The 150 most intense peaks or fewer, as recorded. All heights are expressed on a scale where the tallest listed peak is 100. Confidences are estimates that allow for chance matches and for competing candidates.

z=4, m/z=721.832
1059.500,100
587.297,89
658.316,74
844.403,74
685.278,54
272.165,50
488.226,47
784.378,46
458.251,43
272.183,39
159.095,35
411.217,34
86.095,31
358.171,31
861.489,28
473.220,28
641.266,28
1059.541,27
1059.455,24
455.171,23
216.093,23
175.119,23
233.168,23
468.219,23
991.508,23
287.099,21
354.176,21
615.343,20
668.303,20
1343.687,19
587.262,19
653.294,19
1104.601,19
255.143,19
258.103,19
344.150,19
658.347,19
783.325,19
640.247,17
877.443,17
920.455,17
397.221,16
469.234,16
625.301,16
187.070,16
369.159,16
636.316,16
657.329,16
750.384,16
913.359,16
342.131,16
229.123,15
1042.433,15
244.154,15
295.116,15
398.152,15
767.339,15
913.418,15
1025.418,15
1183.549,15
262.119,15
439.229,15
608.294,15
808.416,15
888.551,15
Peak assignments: 175.119 y1, 658.316 y6, 844.403 y7, 1059.500 y9, 295.116 b2, 685.278 b5, 913.359 b7, 1042.433 b8, 255.143 y2-NH3, 913.418 y17-NH3 2+, 1025.418 b8-NH3, 344.150 int. EVD, 473.220 int. SQWA, 86.095 immonium L/I, 159.095 immonium W
Best match: MYENFVEEVDAVDNGISQWAEGEPR (confidence 90%)
Modifications: none; Formula: C125H182N32O45S; Monoisotopic mass: 2883.2658 Da; Matched intensity: 31%; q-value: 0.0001; Protein match: MYG1 exonuclease (MYG1, Q9HB07); Protein positions: 164-188

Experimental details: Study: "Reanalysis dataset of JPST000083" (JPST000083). The sample is from Homo sapiens. Recorded for this sample: strain: 414C2 induced pluripotent stem cell line; material: cells. Proteins were digested with trypsin. Acquisition instrument: TripleTOF 5600.